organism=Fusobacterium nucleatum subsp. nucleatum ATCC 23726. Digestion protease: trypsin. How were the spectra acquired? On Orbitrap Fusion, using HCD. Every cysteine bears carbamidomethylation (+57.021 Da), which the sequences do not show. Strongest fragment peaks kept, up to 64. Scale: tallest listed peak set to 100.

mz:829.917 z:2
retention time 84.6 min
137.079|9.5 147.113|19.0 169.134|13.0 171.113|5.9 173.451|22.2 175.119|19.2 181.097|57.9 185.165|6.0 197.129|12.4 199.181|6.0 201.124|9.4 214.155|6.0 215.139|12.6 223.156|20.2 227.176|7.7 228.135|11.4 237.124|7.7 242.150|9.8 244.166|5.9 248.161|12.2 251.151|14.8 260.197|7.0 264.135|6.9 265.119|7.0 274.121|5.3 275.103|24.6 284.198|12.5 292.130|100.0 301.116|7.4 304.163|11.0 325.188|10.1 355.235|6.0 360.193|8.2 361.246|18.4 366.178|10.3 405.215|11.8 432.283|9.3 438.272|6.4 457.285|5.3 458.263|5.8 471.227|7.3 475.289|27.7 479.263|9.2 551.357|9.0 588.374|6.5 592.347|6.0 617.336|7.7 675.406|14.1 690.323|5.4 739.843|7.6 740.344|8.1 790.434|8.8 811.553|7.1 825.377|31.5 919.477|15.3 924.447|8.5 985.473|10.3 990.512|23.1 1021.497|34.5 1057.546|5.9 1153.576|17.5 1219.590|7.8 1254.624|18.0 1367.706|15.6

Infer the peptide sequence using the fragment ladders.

Precursor: m/z 829.917; charge: 2+; neutral mass: 1657.819 Da.

From a start of water plus a proton (19.018), the y ions read from the C-terminal end:
y1 147.113: +128.095 = K
y2 248.161: +101.048 = T
y3 361.246: +113.085 = L/I
y4 475.289: +114.043 = N
y5 588.374: +113.085 = L/I
y6 675.406: +87.032 = S
y7 790.434: +115.028 = D
y8 919.477: +129.043 = E
y9 990.512: +71.035 = A
y10 1153.576: +163.064 = Y
y11 1254.624: +101.048 = T
y12 1367.706: +113.082 = L/I
Gap between the last y ion and the whole peptide (MH+): 291.12 = a gap that may be Q + Y (this step gives no order)

b series, N-terminal end first, starting from the mass of a proton (1.007):
b2 292.130: +291.123 = a gap that may be Q + Y (this step gives no order)
b3 405.215: +113.085 = L/I

So far the sequence reads <291.123>LTYAEDSLNLTK, with masses in place of the unread parts. Leu and Ile weigh the same, so both are written L.

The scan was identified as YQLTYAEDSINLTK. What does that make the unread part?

291.123 Da is YQ, whose residues add up to 291.122.
The peptide's calculated mass is 1657.820 Da.

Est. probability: 0.99
Annotated peaks: 147.113: y1 +K; 248.161: y2 +T; 361.246: y3 +L; 475.289: y4 +N; 588.374: y5 +I; 675.406: y6 +S; 790.434: y7 +D; 919.477: y8 +E; 990.512: y9 +A; 1153.576: y10 +Y; 1254.624: y11 +T; 1367.706: y12 +L; 292.130: b2 +YQ; 405.215: b3 +L; 458.263: y4-NH3; 274.121: b2-H2O; 275.103: b2-NH3; 264.135: a2; 197.129: internal LT-H2O; 201.124: internal SI; 214.155: internal QL-CO; 215.139: internal LT; 228.135: internal IN; 237.124: internal TY-CO; 242.150: internal QL; 265.119: internal TY
Another precursor seems to contribute: HIDLLSDQTSCHAVYDGGYCPVGTSFEER (4+), giving 175.119: y1; 251.151: b2; 304.163: y2; 366.178: b3; 479.263: b4; 592.347: b5; 825.377: y7; 924.447: y8; 1021.497: y9